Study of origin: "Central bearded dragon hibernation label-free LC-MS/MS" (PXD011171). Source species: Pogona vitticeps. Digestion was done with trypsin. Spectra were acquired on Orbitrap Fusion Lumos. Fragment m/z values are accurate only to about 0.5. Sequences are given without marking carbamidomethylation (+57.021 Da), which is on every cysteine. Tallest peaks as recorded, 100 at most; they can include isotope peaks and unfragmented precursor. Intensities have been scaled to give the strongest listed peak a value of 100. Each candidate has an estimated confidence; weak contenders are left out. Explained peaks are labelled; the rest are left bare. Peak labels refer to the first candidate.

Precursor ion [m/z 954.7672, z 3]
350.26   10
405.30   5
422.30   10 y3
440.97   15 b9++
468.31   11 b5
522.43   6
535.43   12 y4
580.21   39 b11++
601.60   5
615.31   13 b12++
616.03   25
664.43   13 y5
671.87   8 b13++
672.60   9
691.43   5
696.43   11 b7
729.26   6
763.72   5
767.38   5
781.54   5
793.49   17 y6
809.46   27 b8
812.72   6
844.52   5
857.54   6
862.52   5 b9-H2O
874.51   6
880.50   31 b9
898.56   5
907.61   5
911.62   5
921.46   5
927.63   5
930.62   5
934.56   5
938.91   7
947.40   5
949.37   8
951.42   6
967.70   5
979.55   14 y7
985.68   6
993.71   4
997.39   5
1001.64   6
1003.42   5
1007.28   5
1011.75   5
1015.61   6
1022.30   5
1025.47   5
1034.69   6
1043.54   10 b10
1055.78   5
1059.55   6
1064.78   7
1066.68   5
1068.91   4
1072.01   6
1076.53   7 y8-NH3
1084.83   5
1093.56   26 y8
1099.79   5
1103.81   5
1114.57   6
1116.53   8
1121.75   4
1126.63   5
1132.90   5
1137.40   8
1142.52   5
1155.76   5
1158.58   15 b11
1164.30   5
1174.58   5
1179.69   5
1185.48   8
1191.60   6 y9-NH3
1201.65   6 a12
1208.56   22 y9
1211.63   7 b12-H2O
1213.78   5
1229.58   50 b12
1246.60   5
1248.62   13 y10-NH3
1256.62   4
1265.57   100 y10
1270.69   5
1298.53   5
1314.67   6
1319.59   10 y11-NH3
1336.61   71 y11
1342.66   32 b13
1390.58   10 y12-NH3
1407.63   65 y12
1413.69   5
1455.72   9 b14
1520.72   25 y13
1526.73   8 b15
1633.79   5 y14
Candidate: SGHDAPMIAYDALLAAGDNWEELCSR
Confidence: very strong
Other possibilities: nothing close
Theoretical neutral mass: 2861.2749 Da
Share of listed intensity explained: 65%
Protein: ADP-ribosylhydrolase ARH1-like isoform X1 (LOC110078575, A0A6J0TQX5)
Organism: Pogona vitticeps
Measured neutral mass: 2861.280 Da
Order not shown by the fragments: S1-A5, P6-M7, C24-R26